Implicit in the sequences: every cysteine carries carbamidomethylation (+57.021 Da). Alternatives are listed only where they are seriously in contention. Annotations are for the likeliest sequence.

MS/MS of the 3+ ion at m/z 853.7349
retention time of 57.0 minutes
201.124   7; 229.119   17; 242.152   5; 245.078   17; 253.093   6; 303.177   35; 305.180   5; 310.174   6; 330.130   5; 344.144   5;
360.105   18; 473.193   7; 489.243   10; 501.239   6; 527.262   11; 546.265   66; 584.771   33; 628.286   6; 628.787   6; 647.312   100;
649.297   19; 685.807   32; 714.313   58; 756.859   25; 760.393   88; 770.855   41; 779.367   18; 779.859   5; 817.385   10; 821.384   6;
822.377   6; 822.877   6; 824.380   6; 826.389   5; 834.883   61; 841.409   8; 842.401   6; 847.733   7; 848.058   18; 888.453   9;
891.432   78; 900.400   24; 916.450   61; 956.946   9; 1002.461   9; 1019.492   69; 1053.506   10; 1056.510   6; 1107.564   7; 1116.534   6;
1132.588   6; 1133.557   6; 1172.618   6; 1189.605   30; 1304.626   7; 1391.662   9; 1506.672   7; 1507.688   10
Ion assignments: {"y2 +QR": 303.177, "y4 +GE": 489.243, "y5 +G": 546.265, "y6 +T": 647.312, "y7 +L": 760.393, "y8 +M": 891.432, "y9 +Q": 1019.492, "y10 +L": 1132.588, "y11 +G": 1189.605, "y12 +D": 1304.626, "y13 +S": 1391.662, "y14 +D": 1506.672, "y15(2+) +H": 822.377, "b3 +VDD": 330.130, "b5 +YR": 649.297, "b7 +PA": 817.385, "b8 +V": 916.450, "b9 +H": 1053.506, "b9(2+)": 527.262, "b10(2+) +D": 584.771, "b11(2+) +S": 628.286, "b12(2+) +D": 685.807, "b13(2+) +G": 714.313, "b14(2+) +L": 770.855, "b15(2+) +Q": 834.883, "b16(2+) +M": 900.400, "b17(2+) +L": 956.946, "y9-17": 1002.461, "y9-18(2+)": 501.239, "a8": 888.453, "precursor-18(3+)": 847.733, "precursor-17(3+)": 848.058, "int. LQ": 242.152, "int. HD": 253.093, "b11(2+) M+1": 628.787, "y15(2+) M+1": 822.877, "y14 M+1": 1507.688}
Proposed sequence: VDDYRPAVHDSDGLQMLTGGEQR
Assignment confidence: 0.99
Lower-ranked matches: none found
PTMs: none
Elemental formula: C106H167N33O39S
Monoisotopic mass: 2558.1820 Da
Precursor error: +0.4 ppm
Explained intensity: 83%

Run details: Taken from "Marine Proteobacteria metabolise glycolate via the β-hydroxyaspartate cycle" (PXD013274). Material from Paracoccus denitrificans PD1222 was analysed. The sample: strain: PD1222; material: cells; time: mid-exponential phase; extract: SDS lysate, tryptic peptides (SP3). Enzymatic digestion was performed using trypsin. Measured on Q Exactive.